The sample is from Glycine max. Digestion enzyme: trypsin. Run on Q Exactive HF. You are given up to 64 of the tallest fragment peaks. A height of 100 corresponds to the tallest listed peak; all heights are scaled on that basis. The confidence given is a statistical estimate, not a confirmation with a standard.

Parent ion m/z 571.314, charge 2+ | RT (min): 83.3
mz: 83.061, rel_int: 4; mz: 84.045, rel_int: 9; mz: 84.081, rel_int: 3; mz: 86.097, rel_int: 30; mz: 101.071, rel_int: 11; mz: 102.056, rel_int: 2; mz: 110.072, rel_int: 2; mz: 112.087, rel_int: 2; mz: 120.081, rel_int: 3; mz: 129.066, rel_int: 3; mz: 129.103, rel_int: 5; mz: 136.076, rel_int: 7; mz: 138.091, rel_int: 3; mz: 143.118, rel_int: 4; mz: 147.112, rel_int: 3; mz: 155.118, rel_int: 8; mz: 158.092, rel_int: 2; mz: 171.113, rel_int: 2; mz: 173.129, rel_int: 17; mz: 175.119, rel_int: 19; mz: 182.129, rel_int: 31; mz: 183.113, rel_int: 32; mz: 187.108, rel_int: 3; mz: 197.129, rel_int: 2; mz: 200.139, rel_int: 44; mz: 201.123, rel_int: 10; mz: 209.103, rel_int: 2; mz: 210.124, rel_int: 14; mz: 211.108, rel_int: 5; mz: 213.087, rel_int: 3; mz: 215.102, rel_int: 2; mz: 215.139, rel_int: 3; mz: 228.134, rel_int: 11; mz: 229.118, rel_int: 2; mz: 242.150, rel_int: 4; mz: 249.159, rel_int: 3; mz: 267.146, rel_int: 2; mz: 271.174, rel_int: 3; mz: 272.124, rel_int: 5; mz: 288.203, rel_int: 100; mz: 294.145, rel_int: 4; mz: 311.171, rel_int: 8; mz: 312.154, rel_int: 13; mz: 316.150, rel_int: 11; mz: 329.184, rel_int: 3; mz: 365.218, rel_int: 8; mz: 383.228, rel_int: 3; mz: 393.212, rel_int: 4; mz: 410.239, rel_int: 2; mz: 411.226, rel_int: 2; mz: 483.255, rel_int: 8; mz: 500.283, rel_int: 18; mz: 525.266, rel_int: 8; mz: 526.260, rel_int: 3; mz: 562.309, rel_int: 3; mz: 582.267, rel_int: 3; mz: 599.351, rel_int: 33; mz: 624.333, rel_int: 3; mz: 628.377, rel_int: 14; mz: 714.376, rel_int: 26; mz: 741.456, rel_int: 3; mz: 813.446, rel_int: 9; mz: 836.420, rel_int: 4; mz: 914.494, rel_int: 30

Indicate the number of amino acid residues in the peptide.
Peptide length = 10 residues.

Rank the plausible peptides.
QVTVDVPDIR
Assignment confidence: secure, 99%

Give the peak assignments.
- 175.119: y1
- 288.203: y2
- 500.283: y4
- 599.351: y5
- 714.376: y6
- 813.446: y7
- 914.494: y8
- 228.134: b2
- 329.184: b3
- 158.092: y1-NH3
- 271.174: y2-NH3
- 483.255: y4-NH3
- 210.124: b2-H2O
- 211.108: b2-NH3
- 311.171: b3-H2O
- 312.154: b3-NH3
- 410.239: b4-H2O
- 411.226: b4-NH3
- 525.266: b5-H2O
- 624.333: b6-H2O
- 836.420: b8-H2O
- 101.071: a1
- 200.139: a2
- 562.309: prec-H2O 2+
- 173.129: int. VT-CO
- 183.113: int. VT-H2O
- 187.108: int. VD-CO
- 197.129: int. VP
- 201.123: int. VT
- 213.087: int. PD
- 215.102: int. VD
- 229.118: int. DI
- 316.150: int. TVD
- 84.045: Imm-Q-NH3
- 86.097: Imm-L/I
- 112.087: Imm-R-NH3